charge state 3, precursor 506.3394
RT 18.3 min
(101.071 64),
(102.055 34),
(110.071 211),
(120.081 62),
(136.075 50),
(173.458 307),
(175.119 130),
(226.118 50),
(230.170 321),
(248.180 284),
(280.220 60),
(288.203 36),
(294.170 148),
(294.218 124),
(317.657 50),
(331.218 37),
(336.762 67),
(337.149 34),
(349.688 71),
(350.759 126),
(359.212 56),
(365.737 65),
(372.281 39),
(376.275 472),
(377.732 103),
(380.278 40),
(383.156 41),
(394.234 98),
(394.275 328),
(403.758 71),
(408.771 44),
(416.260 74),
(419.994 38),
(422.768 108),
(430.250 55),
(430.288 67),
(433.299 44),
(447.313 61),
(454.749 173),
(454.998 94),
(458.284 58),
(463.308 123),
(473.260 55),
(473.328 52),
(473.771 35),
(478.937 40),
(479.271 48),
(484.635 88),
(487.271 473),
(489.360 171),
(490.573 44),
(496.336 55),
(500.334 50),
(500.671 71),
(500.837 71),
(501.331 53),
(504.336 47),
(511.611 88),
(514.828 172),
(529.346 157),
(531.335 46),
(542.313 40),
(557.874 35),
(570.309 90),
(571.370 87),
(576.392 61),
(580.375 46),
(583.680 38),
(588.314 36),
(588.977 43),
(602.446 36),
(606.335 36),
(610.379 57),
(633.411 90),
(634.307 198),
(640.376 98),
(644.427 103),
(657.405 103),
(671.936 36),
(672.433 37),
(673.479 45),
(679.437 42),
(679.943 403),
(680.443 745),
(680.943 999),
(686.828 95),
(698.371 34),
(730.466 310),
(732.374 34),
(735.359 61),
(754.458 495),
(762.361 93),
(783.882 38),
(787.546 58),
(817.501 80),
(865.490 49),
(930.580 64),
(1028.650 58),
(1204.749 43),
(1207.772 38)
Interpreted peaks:
mz,ion
230.170,whole tag
294.218,b1++
350.759,b2++
365.737,y5++
376.275,y1
394.275,b3++
489.360,y2
500.334,precursor-H2O+++
500.671,precursor-H2O+++ isotope
514.828,b6++
571.370,b7++
576.392,y3
633.411,y4
730.466,y5
787.546,b3
817.501,y6
930.580,y7
1028.650,b6
Call: [TMT6plex]-K[TMT6plex]ISPGSIK[TMT6plex]
Probability correct: 99%
Other contenders: none in contention
Modifications: a TMT 6/10/11-plex tag on the N-terminus, a TMT 6/10/11-plex tag on K1 and a TMT 6/10/11-plex tag on K8
Elemental formula: C61[13C]12H128N13[15N]3O17
Error: +0.4 ppm
Explained intensity: 24%
Cleavages seen: 7 of 7
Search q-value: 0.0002
Source protein: EF-hand calcium-binding domain-containing protein 5 (EFCAB5, A4FU69)
Measured neutral mass: 1515.996 Da
Order not shown by the fragments: none
Likely interfering peptide: [TMT6plex]-EAGM[Oxidation]QPQLQIR (3+), giving y1 175.119, y2 288.203, y3 416.260, b2 430.250, b3 487.271, y4 529.346, b4 634.307, y5 657.405, y6 754.458, b5 762.361

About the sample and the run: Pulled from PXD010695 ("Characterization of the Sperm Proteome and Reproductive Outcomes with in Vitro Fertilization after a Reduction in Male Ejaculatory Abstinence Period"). Taxonomy: Homo sapiens. Conditions of this sample: material: sperm from semen; clinical group: normal. The proteins underwent trypsin digestion. Fragment spectra were generated by HCD and measured on Orbitrap Fusion.